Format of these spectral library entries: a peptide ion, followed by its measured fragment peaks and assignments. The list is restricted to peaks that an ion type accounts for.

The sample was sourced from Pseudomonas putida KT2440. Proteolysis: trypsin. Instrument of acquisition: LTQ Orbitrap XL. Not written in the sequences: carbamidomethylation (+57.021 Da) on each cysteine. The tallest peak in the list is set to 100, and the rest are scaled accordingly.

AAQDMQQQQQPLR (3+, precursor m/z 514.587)
115.086(29) = a2
143.081(22) = b2
175.119(42) = y1
193.131(6) = y3²⁺
244.093(8) = int. QD
257.123(16) = int. QQ
368.157(10) = b4-H2O
375.130(7) = int. QDM
385.255(100) = y3
386.164(11) = b4
517.205(8) = b5
624.352(7) = y5-NH3
641.371(49) = y5
752.397(3) = y6-NH3
769.429(23) = y6
897.483(7) = y7
Assignment confidence: 99%

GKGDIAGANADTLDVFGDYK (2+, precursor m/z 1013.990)
186.125(7) = b2
310.176(100) = y2
358.173(51) = b4
471.254(46) = b5
482.226(34) = y4
542.296(42) = b6
629.294(63) = y5
670.345(17) = b8
728.360(36) = y6
843.389(17) = y7
1005.486(19) = prec-NH3²⁺
1057.519(25) = y9
1172.546(16) = y10
1243.572(15) = y11
1299.637(7) = b14
1357.618(43) = y12
1485.679(93) = y14
1556.725(80) = y15
1717.801(28) = b18
Assignment confidence: 99%

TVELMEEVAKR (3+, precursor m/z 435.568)
104.053(45) = imm M
173.128(100) = a2
175.119(23) = y1
201.123(47) = b2
215.138(23) = int. EL-CO
229.117(3) = int. VE
243.133(6) = int. EL
374.247(2) = y3
431.723(6) = y7²⁺
543.779(10) = y9-H2O²⁺
552.791(3) = y9²⁺
602.362(11) = y5
731.403(20) = y6
862.438(16) = y7
Assignment confidence: 99%